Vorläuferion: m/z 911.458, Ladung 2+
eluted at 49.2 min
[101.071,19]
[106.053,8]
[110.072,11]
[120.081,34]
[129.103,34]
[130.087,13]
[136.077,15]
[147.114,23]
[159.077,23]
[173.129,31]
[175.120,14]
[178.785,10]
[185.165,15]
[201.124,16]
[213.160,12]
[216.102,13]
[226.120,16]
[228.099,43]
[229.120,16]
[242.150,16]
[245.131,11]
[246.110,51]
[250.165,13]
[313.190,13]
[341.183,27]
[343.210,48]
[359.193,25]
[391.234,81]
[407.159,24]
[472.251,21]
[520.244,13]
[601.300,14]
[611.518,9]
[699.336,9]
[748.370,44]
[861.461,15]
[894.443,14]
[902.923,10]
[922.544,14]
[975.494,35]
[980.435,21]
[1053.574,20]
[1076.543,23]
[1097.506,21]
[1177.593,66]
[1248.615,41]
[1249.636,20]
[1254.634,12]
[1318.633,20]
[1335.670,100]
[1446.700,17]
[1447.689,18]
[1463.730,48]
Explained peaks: 101.071 Imm-Q, 120.081 Imm-F, 159.077 b2, 173.129 internal-SI-28, 175.120 y1, 201.124 internal-SI, 228.099 b3-18, 242.150 internal-IQ, 246.110 b3, 341.183 b4-18, 343.210 y3, 359.193 b4, 472.251 y4, 601.300 y5, 748.370 y6, 861.461 y7, 902.923 p-17^2, 975.494 y8, 1076.543 y9, 1177.593 y10, 1248.615 y11, 1318.633 y12-17, 1335.670 y12, 1446.700 y13-17, 1463.730 y13
Sequence: SASIQSATTNIFEEPAR - 99%
Elemental formula: C77H124N22O29
From protein: Lon protease homolog, mitochondrial (PIM1, P36775)
Precursor neutral mass: 1820.901 Da
Termini: one end was not made by the enzyme

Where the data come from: Source species: Saccharomyces cerevisiae. Recorded for this sample: material: mitochondria; genotype: fmp40 deletion; method: Orbitrap Exploris 480, DDA positive mode. Proteins were proteolysed with trypsin. Which fragmentation method? HCD.